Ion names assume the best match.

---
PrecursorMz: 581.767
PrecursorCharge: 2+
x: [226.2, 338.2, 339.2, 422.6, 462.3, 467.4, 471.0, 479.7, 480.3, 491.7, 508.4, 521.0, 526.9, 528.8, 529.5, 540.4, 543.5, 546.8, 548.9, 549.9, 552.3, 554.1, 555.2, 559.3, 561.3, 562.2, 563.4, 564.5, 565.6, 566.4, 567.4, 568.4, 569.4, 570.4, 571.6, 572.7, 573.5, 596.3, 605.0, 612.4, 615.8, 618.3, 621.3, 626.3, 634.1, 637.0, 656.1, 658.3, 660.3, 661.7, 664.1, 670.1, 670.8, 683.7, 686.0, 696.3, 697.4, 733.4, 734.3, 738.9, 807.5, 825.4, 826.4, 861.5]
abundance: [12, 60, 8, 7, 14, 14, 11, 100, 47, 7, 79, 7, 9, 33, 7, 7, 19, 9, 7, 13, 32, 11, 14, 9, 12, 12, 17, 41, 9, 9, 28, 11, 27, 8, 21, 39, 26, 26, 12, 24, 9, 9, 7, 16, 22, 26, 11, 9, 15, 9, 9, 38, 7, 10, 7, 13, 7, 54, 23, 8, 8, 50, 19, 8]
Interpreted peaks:
479.7: y7²⁺
508.4: y8²⁺
338.2: y2
733.4: y5
825.4: b7
572.7: p-H2O²⁺
567.4: b5
596.3: y4
734.3: y5 isotope
826.4: b7 isotope
467.4: y3
696.3: b6
568.4: b5 isotope
861.5: y6
807.5: b7-H2O
697.4: b6 isotope
Rank 1: FGPQHEEYR
Confidence: 99%
Also possible: none in contention
Modified residues: none; Formula: C52H71N15O16; Calculated monoisotopic mass: 1161.5203 Da; Intensity explained: 43%; Cleavages seen: 7 of 8; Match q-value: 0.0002; Source protein: Uncharacterized protein (CHLRE_12g510550v5, A0A2K3D2L5); Protein's organism: Chlamydomonas reinhardtii; Order not fixed by the main ion series: Y8-R9

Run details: Species sampled: Chlamydomonas reinhardtii. The sample: run type: fraction series; strain: UTEX 2337 (cell wall-less); material: whole cells; extract: nuclear extract (CelLytic PN kit); method: size exclusion fractionation (BioSep-SEC-s4000), Orbitrap Fusion; fraction: 27. Peptides were produced with trypsin as the protease. Fragments were measured at unit resolution, so match them within 0.5 m/z.